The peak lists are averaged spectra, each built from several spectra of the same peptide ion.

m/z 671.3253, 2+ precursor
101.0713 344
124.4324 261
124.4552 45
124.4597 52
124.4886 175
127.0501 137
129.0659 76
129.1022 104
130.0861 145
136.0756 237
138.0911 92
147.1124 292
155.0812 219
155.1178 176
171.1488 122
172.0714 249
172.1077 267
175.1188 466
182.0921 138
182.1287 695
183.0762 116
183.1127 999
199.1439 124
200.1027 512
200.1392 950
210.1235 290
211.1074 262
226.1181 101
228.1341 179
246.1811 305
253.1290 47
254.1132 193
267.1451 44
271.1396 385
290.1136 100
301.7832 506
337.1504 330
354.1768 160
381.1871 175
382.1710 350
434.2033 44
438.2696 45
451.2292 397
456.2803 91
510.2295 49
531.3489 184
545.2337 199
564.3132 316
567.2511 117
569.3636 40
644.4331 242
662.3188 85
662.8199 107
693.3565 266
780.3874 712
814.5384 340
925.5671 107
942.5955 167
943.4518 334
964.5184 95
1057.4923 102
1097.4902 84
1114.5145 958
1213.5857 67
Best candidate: QVGNYSEIFER
P(correct): 0.99
Modifications: none
Elemental formula: C59H88N16O20
Backbone bonds with an ion: 9 of 10
Protein match: Putative amino-acid ABC transporter-binding protein YhdW (yhdW, P45766)
Species: Escherichia coli
Annotation:
101.0713 344 a1
124.4324 261 n/a
124.4552 45 n/a
124.4597 52 n/a
124.4886 175 n/a
127.0501 137 n/a
129.0659 76 n/a
129.1022 104 n/a
130.0861 145 n/a
136.0756 237 imm(Y)
138.0911 92 n/a
147.1124 292 n/a
155.0812 219 n/a
155.1178 176 n/a
171.1488 122 n/a
172.0714 249 int. GN
172.1077 267 n/a
175.1188 466 y1
182.0921 138 n/a
182.1287 695 n/a
183.0762 116 n/a
183.1127 999 n/a
199.1439 124 n/a
200.1027 512 n/a
200.1392 950 a2
210.1235 290 b2-18
211.1074 262 b2-17
226.1181 101 n/a
228.1341 179 b2
246.1811 305 n/a
253.1290 47 n/a
254.1132 193 n/a
267.1451 44 b3-18
271.1396 385 int. VGN
290.1136 100 n/a
301.7832 506 n/a
337.1504 330 n/a
354.1768 160 n/a
381.1871 175 b4-18
382.1710 350 b4-17
434.2033 44 y3-17
438.2696 45 n/a
451.2292 397 y3
456.2803 91 n/a
510.2295 49 n/a
531.3489 184 n/a
545.2337 199 b5-17
564.3132 316 y4
567.2511 117 n/a
569.3636 40 n/a
644.4331 242 n/a
662.3188 85 p-18^2
662.8199 107 p-18^2 iso1
693.3565 266 y5
780.3874 712 y6
814.5384 340 n/a
925.5671 107 n/a
942.5955 167 n/a
943.4518 334 y7
964.5184 95 n/a
1057.4923 102 y8
1097.4902 84 y9-17
1114.5145 958 y9
1213.5857 67 y10

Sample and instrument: The analysed material came from Escherichia coli. Fragmentation type: HCD.